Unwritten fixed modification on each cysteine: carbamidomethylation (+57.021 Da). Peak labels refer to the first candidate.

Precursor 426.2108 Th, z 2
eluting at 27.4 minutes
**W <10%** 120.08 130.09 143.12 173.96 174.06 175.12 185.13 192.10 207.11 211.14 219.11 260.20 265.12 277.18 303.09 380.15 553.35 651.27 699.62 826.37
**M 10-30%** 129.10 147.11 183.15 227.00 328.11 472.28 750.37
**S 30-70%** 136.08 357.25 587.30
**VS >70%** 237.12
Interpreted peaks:
m/z 147.11: y1 +K
m/z 260.20: y2 +I
m/z 357.25: y3 +P
m/z 472.28: y4 +D
m/z 587.30: y5 +D
m/z 750.37: y6 +Y
m/z 265.12: b2 +TY
m/z 380.15: b3 +D
m/z 129.10: y1-H2O
m/z 130.09: y1-NH3
m/z 237.12: a2
m/z 183.15: PI-CO internal
m/z 211.14: PI internal
m/z 328.11: DDP internal
m/z 136.08: immonium Y
Shortlist:
* TYDDPIK, probability 0.99
Chemical formula: C38H58N8O14
Monoisotopic mass: 850.4072 Da
Error: -0.2 ppm
Intensity explained: 83%
Taxon: Homo sapiens
Termini: one end was not made by the enzyme
Residues whose order the peaks leave open: none

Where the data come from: In terms of species, the sample is from Homo sapiens. Recorded for this sample: treatment: bait: KAT6A-P300 fusion. Protein digestion was performed with trypsin. The mass spectrometer used was Orbitrap Exploris 480, with HCD as the fragmentation method.